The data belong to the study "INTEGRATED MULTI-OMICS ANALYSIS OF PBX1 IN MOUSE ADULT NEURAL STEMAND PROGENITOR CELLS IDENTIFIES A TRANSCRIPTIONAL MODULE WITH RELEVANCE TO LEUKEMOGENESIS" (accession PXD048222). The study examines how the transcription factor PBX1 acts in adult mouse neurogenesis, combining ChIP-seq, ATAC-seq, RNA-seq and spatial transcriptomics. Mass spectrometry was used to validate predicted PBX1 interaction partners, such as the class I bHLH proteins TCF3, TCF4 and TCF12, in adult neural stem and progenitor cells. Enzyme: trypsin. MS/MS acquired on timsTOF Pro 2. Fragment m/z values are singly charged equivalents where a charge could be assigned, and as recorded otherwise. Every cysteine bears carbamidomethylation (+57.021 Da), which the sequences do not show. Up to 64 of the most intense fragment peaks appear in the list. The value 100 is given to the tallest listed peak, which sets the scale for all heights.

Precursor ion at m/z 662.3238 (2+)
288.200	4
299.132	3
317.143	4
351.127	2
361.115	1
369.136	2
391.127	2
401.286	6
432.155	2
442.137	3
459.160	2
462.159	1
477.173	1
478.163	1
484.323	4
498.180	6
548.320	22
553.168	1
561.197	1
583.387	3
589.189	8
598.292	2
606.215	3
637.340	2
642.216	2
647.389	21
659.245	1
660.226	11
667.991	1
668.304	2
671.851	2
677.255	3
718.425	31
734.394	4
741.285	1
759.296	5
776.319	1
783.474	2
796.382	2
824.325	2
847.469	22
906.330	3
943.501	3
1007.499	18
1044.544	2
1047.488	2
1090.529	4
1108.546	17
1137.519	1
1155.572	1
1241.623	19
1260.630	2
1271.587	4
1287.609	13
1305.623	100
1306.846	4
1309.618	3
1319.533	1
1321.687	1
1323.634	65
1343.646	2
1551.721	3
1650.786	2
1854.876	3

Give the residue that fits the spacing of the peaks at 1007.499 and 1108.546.
The difference is 101.047, which corresponds to threonine (T), residue mass 101.048.

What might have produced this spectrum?
QSTCEAVM(ox)ILR [0.99]

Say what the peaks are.
y2 +LR (288.200), y3 +I (401.286), y4 +M(ox) (548.320), y5 +V (647.389), y6 +A (718.425), y7 +E (847.469), y8 +C (1007.499), y9 +T (1108.546), y10++ +S (598.292), b3 +QST (317.143), b4 +C (477.173), b5 +E (606.215), b6 +A (677.255), b7 +V (776.319), y4-CH4SO (484.323), y5-CH4SO (583.387), y7-CH4SO (783.474), y8-CH4SO (943.501), y9-CH4SO (1044.544), y9-H2O (1090.529), b3-H2O (299.132), b4-H2O (459.160), b5-NH3 (589.189), b6-H2O (659.245), b6-NH3 (660.226), b7-NH3 (759.296), b8-NH3 (906.330), parent (1323.634), int(CEA) (361.115), int(TCE) (391.127)

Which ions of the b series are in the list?
b3, b4, b5, b6 and b7.

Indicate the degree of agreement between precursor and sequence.
The theoretical m/z is 662.3234, which gives an error of +0.6 ppm.

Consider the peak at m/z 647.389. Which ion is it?
m/z: 647.389 | Ion: y5 | Description: the last 5 residues (VMILR), charge 1+